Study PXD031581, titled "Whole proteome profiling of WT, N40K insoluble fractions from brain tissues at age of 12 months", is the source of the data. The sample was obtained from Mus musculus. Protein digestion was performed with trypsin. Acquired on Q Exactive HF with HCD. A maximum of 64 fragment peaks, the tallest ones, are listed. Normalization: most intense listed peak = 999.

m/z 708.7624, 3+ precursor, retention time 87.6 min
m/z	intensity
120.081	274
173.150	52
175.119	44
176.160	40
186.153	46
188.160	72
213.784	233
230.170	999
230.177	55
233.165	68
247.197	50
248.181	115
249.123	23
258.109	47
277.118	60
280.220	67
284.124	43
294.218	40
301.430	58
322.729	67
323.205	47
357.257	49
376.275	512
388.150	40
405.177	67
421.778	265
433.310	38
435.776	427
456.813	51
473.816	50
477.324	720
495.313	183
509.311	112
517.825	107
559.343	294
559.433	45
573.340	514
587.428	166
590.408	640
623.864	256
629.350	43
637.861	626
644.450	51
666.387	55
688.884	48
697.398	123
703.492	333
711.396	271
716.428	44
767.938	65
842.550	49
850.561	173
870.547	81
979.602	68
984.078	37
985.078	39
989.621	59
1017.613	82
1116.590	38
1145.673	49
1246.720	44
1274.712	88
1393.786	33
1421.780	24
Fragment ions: 120.08 is imm(F); 230.17 is intact tag; 249.12 is int(EF-CO); 258.11 is int(QE); 277.12 is int(EF); 284.12 is int(GPE); 294.22 is b1++; 322.73 is b2++; 376.28 is y1; 405.18 is int(EFQ); 435.78 is b4++; 477.32 is y2; 509.31 is b5++; 559.43 is a1; 573.34 is b6++; 587.43 is b1; 590.41 is y3; 629.35 is b7-NH3++; 637.86 is b7++; 644.45 is b2; 703.49 is y4; 711.40 is b8++; 767.94 is b9++; 842.55 is a4; 850.56 is y5; 870.55 is b4; 979.60 is y6; 989.62 is a5; 1017.61 is b5; 1145.67 is b6; 1246.72 is a7; 1274.71 is b7; 1393.79 is a8; 1421.78 is b8
Sequence: (tmt)-K(tmt)GPEFQEFLLTK(tmt) 99%
Chemical formula: C92[13C]12H165N18[15N]3O25
Error: +2.6 ppm
Explained intensity: 72%
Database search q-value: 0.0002
From protein: Rap1 GTPase-activating protein 1 (Rap1gap, A2ALS5)
Residues: 357-368
Order taken from the database: P3-E4